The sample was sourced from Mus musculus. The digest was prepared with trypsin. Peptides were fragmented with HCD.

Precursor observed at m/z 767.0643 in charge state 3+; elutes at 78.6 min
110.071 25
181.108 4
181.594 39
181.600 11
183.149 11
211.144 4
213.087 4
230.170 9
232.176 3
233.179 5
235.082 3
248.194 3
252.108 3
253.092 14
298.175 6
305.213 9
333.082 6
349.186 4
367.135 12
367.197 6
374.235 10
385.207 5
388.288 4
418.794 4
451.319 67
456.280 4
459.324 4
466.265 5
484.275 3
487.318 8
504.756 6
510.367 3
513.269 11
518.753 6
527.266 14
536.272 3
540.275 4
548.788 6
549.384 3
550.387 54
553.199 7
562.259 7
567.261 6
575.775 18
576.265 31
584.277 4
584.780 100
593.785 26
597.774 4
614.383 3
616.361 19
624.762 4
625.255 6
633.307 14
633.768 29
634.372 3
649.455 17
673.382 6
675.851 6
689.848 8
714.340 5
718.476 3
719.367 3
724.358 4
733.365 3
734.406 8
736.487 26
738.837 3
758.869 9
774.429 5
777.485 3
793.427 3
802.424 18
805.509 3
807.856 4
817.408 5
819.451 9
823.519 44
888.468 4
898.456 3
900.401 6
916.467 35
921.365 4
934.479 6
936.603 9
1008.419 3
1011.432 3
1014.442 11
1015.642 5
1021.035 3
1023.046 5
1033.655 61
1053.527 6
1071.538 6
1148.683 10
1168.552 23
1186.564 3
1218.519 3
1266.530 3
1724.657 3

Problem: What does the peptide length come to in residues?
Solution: It contains 15 residues.

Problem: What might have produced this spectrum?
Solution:
1. (+304.21)-S(+79.97)LEGENHDPLSSVVK(+304.21) (confident, 99%)

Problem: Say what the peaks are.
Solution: 110.071 [imm(H)] | 183.149 [internal PL-CO] | 211.144 [internal PL] | 213.087 [internal DP] | 252.108 [internal NH] | 253.092 [internal HD] | 298.175 [internal PLS] | 305.213 [tag ion] | 367.135 [internal NHD] | 385.207 [internal PLSS] | 451.319 [y1] | 484.275 [internal PLSSV] | 487.318 [b2-H3PO4] | 527.266 [b7-H3PO4++] | 550.387 [y2] | 584.780 [b8-H3PO4++] | 616.361 [b3-H3PO4] | 624.762 [b8-H2O++] | 625.255 [b8-NH3++] | 633.307 [b9-H3PO4++] | 633.768 [b8++] | 634.372 [y9-H2O++] | 649.455 [y3] | 673.382 [b4-H3PO4] | 689.848 [b10-H3PO4++] | 714.340 [b3] | 718.476 [y4-H2O] | 733.365 [b11-H3PO4++] | 734.406 [prec-H3PO4+++] | 736.487 [y4] | 738.837 [b10++] | 793.427 [y12++] | 802.424 [b5-H3PO4] | 805.509 [y5-H2O] | 823.519 [y5] | 900.401 [b5] | 916.467 [b6-H3PO4] | 936.603 [y6] | 1014.442 [b6] | 1015.642 [y7-H2O] | 1033.655 [y7] | 1053.527 [b7-H3PO4] | 1148.683 [y8] | 1168.552 [b8-H3PO4] | 1266.530 [b8]

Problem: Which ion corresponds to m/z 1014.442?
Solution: It is b6 at m/z 1014.442: the first 6 residues (SLEGEN), charge 1+.

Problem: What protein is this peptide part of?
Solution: Nestin (Nes, Q6P5H2), residues 977 to 991.

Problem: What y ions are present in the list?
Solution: y1, y2, y3, y4, y5, y6, y7, y8 and y12.

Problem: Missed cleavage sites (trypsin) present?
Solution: None were missed.